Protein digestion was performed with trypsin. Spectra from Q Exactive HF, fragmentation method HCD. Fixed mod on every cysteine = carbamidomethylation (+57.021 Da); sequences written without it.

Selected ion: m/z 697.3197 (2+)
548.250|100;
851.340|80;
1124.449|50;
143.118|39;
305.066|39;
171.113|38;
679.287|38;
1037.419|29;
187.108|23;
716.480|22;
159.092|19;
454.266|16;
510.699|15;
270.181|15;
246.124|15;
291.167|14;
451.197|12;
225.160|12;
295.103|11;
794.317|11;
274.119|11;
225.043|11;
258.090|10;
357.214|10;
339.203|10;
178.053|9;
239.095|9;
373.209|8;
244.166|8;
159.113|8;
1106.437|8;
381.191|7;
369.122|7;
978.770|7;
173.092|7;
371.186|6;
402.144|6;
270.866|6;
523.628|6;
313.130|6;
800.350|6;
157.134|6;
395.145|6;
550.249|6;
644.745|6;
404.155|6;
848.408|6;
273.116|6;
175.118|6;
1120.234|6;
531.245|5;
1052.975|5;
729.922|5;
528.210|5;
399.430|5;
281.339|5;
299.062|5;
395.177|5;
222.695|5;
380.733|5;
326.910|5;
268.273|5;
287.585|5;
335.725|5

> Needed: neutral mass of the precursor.
A neutral mass of 1392.625 Da follows from (m/z − 1.00728) × 2.

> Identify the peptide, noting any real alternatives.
{"GLVSWGDMPCGSK": "99%"}

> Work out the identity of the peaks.
143.118 a2, 159.092 imm. W, 159.113 int VS-CO, 171.113 b2, 187.108 int VS, 246.124 int SW-CO, 258.090 int PC, 270.181 b3, 274.119 int SW, 291.167 y3, 339.203 b4-H2O, 357.214 b4, 402.144 int PCGS, 451.197 y4, 510.699 y9-NH3++, 548.250 y5, 679.287 y6, 794.317 y7, 851.340 y8, 1037.419 y9, 1106.437 y10-H2O, 1124.449 y10